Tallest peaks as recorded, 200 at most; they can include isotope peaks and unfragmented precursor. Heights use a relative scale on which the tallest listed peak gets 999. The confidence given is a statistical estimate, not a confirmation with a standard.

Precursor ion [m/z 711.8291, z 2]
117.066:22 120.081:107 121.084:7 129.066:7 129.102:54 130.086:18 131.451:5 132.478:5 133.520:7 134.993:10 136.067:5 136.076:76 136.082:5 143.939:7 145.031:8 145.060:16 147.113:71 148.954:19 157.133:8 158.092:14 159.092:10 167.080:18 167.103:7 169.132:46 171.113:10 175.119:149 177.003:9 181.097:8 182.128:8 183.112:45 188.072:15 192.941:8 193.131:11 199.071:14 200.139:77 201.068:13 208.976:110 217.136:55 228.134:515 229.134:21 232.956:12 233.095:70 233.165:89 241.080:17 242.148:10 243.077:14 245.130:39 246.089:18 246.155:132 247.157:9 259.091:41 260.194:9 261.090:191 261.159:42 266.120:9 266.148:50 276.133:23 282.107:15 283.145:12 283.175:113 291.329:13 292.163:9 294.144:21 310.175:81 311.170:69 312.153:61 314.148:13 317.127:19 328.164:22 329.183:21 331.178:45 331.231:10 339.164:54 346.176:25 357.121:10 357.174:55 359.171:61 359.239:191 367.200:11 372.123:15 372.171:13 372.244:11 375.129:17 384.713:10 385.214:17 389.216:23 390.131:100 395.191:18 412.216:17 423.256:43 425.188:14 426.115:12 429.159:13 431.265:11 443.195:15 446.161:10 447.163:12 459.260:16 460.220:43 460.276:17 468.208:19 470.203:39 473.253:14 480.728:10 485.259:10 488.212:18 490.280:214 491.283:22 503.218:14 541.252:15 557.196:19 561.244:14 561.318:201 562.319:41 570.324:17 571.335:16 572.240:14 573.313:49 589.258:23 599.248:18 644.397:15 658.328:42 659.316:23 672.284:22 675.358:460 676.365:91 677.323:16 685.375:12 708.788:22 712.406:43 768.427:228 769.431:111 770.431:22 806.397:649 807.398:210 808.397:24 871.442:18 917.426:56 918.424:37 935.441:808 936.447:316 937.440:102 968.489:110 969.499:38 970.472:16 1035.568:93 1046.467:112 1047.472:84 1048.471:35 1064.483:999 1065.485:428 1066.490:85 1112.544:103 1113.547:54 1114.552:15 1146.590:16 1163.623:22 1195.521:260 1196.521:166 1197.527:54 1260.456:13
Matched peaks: 175.119 y1; 246.155 y2; 359.239 y3; 490.280 y4; 561.318 y5; 675.358 y6; 806.397 y7; 935.441 y8; 1064.483 y9; 1195.521 y10; 228.134 b3; 359.171 b4; 488.212 b5; 158.092 y1-NH3; 473.253 y4-NH3; 658.328 y6-NH3; 395.191 y7-NH3²⁺; 917.426 y8-H2O; 1046.467 y9-H2O; 589.258 y10-H2O²⁺; 470.203 b5-H2O; 599.248 b6-H2O; 200.139 a3; 331.178 a4; 460.220 a5; 171.113 GL internal; 217.136 LM-CO internal; 233.095 ME-CO internal; 241.080 EE-H2O internal; 243.077 ME-H2O internal; 245.130 LM internal; 246.089 MN internal; 259.091 EE internal; 261.090 ME internal; 317.127 MNA internal; 372.123 MEE-H2O internal; 390.131 MEE internal; 503.218 LMEE internal; 247.157 y2 13C; 491.283 y4 13C; 562.319 y5 13C; 676.365 y6 13C; 807.398 y7 13C; 808.397 y7 13C2; 918.424 y8-H2O 13C; 936.447 y8 13C; 1047.472 y9-H2O 13C; 1048.471 y9-H2O 13C2; 1065.485 y9 13C; 1066.490 y9 13C2; 1196.521 y10 13C; 1197.527 y10 13C2
Possible identities:
- GGLMEEMNAMLAR, probability 0.99
Chemical formula: C57H99N17O19S3
Explained intensity: 70%
Backbone bonds with an ion: 10 of 12
Species: Homo sapiens
Neutral mass: 1421.644 Da

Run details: Sample: Homo sapiens. Fragmentation type: HCD.